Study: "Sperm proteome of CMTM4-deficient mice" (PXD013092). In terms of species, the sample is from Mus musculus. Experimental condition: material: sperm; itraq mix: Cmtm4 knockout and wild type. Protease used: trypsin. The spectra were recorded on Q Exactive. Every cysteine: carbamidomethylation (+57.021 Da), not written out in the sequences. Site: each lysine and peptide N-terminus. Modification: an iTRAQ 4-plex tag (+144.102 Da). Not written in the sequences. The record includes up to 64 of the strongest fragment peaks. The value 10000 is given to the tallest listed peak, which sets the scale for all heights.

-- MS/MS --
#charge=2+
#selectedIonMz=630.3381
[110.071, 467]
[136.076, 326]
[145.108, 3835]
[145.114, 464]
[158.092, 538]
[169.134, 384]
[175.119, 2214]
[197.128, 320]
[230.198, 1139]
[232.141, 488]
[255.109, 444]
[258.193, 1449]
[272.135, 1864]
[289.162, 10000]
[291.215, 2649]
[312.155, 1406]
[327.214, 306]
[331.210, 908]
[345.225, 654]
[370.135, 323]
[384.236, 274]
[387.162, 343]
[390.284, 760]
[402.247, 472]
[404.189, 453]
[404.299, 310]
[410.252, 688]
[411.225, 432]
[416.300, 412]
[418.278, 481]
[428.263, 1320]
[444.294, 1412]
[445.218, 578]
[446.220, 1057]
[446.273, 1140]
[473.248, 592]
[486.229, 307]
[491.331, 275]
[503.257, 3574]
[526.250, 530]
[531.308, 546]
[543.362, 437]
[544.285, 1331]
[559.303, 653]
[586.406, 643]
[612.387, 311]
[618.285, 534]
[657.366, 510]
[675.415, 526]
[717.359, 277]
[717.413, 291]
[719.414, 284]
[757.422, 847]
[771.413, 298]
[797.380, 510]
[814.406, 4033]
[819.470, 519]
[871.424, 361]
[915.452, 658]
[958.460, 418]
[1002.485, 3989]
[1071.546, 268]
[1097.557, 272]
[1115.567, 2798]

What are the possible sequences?
1) ISTPVDVN[Deamidated]NR (prob. 99%)

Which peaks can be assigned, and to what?
175.119 [y_1+ +R] | 289.162 [y_2+ +N] | 404.189 [y_3+ +N[Deamidated]] | 503.257 [y_4+ +V] | 618.285 [y_5+ +D] | 717.359 [y_6+ +V] | 814.406 [y_7+ +P] | 915.452 [y_8+ +T] | 1002.485 [y_9+ +S] | 258.193 [b_1+ +I] | 345.225 [b_2+ +S] | 446.273 [b_3+ +T] | 757.422 [b_6+ +PVD] | 158.092 [y_1-NH3+] | 272.135 [y_2-NH3+] | 387.162 [y_3-NH3+] | 486.229 [y_4-NH3+] | 797.380 [y_7-NH3+] | 327.214 [b_2-H2O+] | 428.263 [b_3-H2O+] | 230.198 [a_1+] | 418.278 [a_3+] | 169.134 [int PV-CO] | 197.128 [int PV] | 312.155 [int PVD] | 411.225 [int PVDV] | 526.250 [int PVDVN[Deamidated]] | 145.108 [tag ion]